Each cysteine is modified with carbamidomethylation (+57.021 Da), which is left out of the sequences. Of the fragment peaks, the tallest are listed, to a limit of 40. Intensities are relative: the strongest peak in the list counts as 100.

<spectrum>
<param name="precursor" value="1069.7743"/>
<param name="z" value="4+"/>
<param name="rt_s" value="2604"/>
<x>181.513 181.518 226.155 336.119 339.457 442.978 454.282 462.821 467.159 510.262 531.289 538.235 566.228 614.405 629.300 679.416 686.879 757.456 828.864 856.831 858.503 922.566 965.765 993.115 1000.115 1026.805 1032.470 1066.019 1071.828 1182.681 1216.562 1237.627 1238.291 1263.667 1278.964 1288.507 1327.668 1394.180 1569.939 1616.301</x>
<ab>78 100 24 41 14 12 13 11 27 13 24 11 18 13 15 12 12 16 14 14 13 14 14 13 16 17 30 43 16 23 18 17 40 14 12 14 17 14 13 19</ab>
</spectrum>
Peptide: YGDMVPKPSAPNAFFGSSDDRPEYHQTVNPLTLLNAAGAK (weak)
Annotation:
336.12,b(3)
467.16,b(4)
531.29,y(6)
538.24,a(5)
566.23,b(5)
629.30,b(12)^2+
757.46,y(8)
858.50,y(9)
1182.68,y(12)
1237.63,y(35)^3+
1327.67,y(25)^2+

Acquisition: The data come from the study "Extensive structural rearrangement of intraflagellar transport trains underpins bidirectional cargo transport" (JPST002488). The analysed material came from Chlamydomonas reinhardtii. The sample: strain: CC-4422 (dhc1b-3, mt+); genotype: dhc1b-3 temperature-sensitive dynein-2 heavy chain mutant; material: cilia; treatment: 34 °C for 10 hours, in situ DSSO cross-linking; medium: Tris-acetate-phosphate (TAP); extract: DSSO cross-linked peptides, size exclusion chromatography fraction; fraction: SEC B2. Protease: trypsin. Instrument of acquisition: Orbitrap Eclipse.